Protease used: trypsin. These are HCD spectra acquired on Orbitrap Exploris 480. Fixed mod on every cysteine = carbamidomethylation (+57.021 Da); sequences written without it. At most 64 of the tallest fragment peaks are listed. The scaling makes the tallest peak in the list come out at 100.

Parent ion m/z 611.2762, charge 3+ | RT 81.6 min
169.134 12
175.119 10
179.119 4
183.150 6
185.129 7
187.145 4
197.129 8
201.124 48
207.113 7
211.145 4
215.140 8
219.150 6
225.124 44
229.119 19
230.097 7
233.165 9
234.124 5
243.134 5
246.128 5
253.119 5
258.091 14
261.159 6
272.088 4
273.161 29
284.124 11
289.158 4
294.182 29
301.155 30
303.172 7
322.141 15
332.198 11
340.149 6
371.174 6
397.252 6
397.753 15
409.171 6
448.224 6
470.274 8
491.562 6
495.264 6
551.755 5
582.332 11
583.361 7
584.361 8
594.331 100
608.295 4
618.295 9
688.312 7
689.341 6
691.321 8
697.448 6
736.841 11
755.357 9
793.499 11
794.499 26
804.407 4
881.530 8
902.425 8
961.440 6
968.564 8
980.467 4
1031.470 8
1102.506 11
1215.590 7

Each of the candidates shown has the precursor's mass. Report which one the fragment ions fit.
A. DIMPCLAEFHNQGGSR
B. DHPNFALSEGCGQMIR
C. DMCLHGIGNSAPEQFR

The answer is A, DIMPCLAEFHNQGGSR. Per candidate, the matched b and y ions number 12 for A, 1 for B and 1 for C.

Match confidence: fairly confident, 90%
Identified fragments:
* 175.119 = y1
* 618.295 = y6
* 755.357 = y7
* 902.425 = y8
* 1031.470 = y9
* 1102.506 = y10
* 551.755 = y10²⁺
* 1215.590 = y11
* 608.295 = y11²⁺
* 688.312 = y12²⁺
* 736.841 = y13²⁺
* 491.562 = y13³⁺
* 229.119 = b2
* 201.124 = a2
* 371.174 = internal-PCL